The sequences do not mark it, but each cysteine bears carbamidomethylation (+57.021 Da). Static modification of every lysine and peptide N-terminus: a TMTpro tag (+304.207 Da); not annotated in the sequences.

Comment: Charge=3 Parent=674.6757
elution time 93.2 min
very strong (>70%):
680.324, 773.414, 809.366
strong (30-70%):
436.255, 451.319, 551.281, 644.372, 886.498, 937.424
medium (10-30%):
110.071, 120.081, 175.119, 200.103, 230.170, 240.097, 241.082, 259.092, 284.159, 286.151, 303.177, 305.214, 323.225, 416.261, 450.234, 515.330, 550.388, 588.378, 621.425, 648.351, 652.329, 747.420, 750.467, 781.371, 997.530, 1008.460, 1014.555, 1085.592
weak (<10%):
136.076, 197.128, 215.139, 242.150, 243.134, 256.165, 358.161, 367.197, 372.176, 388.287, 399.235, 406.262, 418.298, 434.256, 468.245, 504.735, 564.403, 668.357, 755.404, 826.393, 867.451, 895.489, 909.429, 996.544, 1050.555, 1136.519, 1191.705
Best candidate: MDEEQAQIEEVLQR
Est. probability: 0.99
Molecular formula: C78[13C]7H141N21[15N]2O31S | Theoretical neutral mass: 2021.0060 Da | Precursor mass error: -0.4 ppm | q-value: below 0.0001 | Measured neutral mass: 2021.005 Da
Fragment annotation: 175.119: y1 | 200.103: int(QA) | 215.139: int(IE-CO) | 241.082: int(EE-H2O) | 242.150: int(QI) | 243.134: int(IE) | 259.092: int(EE) | 286.151: y2-NH3 | 303.177: y2 | 305.214: cleaved tag | 358.161: int(EEV) | 372.176: int(IEE) | 399.235: y3-NH3 | 416.261: y3 | 436.255: b1 | 515.330: y4 | 551.281: b2 | 644.372: y5 | 652.329: a3 | 680.324: b3 | 755.404: y6-H2O | 773.414: y6 | 781.371: a4 | 809.366: b4 | 886.498: y7 | 909.429: a5 | 937.424: b5 | 996.544: y8-H2O | 997.530: y8-NH3 | 1008.460: b6 | 1014.555: y8 | 1085.592: y9 | 1136.519: b7

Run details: Derived from Mus musculus. Sample details: material: chondrocytes; extract: total protein (unenriched); fraction: 09. Digestion protease: trypsin. For these measurements the instrument was Orbitrap Fusion Lumos.